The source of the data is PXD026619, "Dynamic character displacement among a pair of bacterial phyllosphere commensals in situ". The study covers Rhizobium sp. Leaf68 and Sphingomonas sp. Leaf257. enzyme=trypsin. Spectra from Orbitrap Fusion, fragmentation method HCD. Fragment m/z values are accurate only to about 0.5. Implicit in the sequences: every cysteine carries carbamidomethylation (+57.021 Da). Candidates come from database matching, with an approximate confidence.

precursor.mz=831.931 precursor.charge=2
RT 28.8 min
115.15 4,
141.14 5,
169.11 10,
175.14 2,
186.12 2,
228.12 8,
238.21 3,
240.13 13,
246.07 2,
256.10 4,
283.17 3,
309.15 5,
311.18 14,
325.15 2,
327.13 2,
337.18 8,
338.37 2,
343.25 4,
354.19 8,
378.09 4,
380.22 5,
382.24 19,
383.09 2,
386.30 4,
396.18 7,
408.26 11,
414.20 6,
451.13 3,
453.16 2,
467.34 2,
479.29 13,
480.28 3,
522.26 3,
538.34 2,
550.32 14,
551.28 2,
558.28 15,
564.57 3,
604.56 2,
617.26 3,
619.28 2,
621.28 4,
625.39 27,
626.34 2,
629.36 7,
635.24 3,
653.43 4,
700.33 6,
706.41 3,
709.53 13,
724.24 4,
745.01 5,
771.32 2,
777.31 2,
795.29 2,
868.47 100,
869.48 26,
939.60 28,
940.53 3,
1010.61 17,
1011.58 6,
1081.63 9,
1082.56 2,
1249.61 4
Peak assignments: y6 = 558.28, y7 = 629.36, y8 = 700.33, y9 = 771.32, y10 = 868.47, y11 = 939.60, y12 = 1010.61, y13 = 1081.63, y15 = 1249.61, y17^2 = 709.53, b4 = 343.25, b5 = 414.20, b8 = 653.43, b9 = 724.24, b10 = 795.29, b4-H2O = 325.15, b5-H2O = 396.18, b8-H2O = 635.24, b9-H2O = 706.41, b10-H2O = 777.31, a5 = 386.30, y15^2 or a8 = 625.39, y10 iso1 = 869.48, y11 iso1 = 940.53, y12 iso1 = 1011.58, y13 iso1 = 1082.56
What it could be:
1) SSAPAPAAAAPAAAPAGSAR: 99%
Formula: C70H115N23O24
Monoisotopic mass: 1661.8485 Da
Share of listed intensity explained: 60%
Precursor neutral mass: 1661.847 Da
Order taken from the database: S1-A3, P6-A7, P15-R20